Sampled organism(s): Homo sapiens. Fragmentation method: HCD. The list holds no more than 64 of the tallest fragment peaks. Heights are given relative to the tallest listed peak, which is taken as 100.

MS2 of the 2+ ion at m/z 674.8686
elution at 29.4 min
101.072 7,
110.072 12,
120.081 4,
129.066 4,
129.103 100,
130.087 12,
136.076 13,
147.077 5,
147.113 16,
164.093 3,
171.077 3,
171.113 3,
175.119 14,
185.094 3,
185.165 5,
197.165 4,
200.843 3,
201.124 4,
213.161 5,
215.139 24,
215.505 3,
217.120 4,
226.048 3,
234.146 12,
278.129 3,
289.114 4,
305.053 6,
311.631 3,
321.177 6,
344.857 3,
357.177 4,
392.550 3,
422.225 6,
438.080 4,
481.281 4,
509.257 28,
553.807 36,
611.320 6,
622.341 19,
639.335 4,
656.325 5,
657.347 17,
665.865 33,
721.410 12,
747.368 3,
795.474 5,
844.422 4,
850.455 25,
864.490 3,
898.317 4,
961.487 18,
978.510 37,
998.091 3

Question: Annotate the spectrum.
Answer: 147.113 is y1+ +K, 234.146 is y2+ +S, 321.177 is y3+ +S, 422.225 is y4+ +T, 509.257 is y5+ +S, 622.341 is y6+ +I, 721.410 is y7+ +V, 850.455 is y8+ +E, 978.510 is y9+ +Q, 553.807 is y10++ +K, 129.103 is y1-H2O+, 130.087 is y1-NH3+, 217.120 is y2-NH3+, 961.487 is y9-NH3+, 481.281 is b4-H2O+, 215.139 is a2+, 665.865 is precursor-H2O++, 185.165 is internal VI-CO, 201.124 is internal IS, 213.161 is internal VI, 357.177 is internal QEV, 101.072 is imm Q

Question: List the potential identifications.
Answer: ELKQEVISTSSK (prob. 99%)

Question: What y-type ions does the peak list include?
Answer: y1, y2, y3, y4, y5, y6, y7, y8, y9 and y10.

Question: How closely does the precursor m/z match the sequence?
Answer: Calculation gives m/z 674.8696, hence an error of -1.4 ppm.